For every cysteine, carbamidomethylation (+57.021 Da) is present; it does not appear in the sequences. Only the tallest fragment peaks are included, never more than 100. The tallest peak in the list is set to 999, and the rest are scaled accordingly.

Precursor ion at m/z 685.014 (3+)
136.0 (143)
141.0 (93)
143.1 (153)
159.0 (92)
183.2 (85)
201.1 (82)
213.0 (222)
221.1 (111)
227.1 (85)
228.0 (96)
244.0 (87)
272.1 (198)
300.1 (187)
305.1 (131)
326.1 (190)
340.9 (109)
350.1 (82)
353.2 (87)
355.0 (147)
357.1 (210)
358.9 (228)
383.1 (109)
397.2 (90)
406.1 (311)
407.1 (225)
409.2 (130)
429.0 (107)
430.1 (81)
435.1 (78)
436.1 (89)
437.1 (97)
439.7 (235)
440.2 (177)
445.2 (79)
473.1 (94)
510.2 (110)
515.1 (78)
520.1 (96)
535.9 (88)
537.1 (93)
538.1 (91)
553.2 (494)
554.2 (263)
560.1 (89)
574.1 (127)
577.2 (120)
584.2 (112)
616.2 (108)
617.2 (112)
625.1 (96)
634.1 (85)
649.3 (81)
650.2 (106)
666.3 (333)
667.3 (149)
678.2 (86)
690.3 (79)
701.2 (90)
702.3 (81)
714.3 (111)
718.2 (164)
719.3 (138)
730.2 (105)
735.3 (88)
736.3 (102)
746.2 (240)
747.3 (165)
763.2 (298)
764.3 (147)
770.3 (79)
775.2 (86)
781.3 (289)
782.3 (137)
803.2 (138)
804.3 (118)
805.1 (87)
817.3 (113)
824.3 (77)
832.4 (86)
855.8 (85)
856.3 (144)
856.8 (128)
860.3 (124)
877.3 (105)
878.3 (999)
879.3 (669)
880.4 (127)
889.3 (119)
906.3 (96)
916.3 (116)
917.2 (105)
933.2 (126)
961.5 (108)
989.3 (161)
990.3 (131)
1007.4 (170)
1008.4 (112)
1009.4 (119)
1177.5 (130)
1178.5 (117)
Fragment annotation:
305.1 → y3 +SAK
406.1 → y4 +T
553.2 → y5 +F
666.3 → y6 +I
781.3 → y7 +D
878.3 → y8 +P
1007.4 → y9 +E
1177.5 → y11 +GI
877.3 → y16²⁺
300.1 → b2 +IW
357.1 → b3 +G
520.1 → b4 +Y
763.2 → b6 +EN
824.3 → b14²⁺
201.1 → y2-NH3
860.3 → y8-H2O
746.2 → b6-NH3
916.3 → b8-NH3
272.1 → a2
735.3 → a6
649.3 → b5 or y6-NH3
136.0 → imm(Y)
159.0 → imm(W)
667.3 → y6 iso1
782.3 → y7 iso1
879.3 → y8 iso1
1008.4 → y9 iso1
1178.5 → y11 iso1
Top candidate: IWGYENLGIEPDIFTSAK
How sure: firm
Molecular formula: C96H141N21O29; Calculated monoisotopic mass: 2052.0204 Da; Matched intensity: 42%; Bond coverage: 12 of 17; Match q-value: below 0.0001; Protein: Acetylornithine aminotransferase (argD, Q111I1); Protein's organism: Trichodesmium erythraeum; Stretches of unproven order: I1-W2, E5-N6, G8-I9, S16-K18

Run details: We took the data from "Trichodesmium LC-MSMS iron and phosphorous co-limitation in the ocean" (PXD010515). organism=Trichodesmium erythraeum IMS101. Experimental condition: strain: IMS101. The digestion used trypsin. Acquisition instrument: Orbitrap Fusion. Fragments were measured at unit resolution, so match them within 0.5 m/z.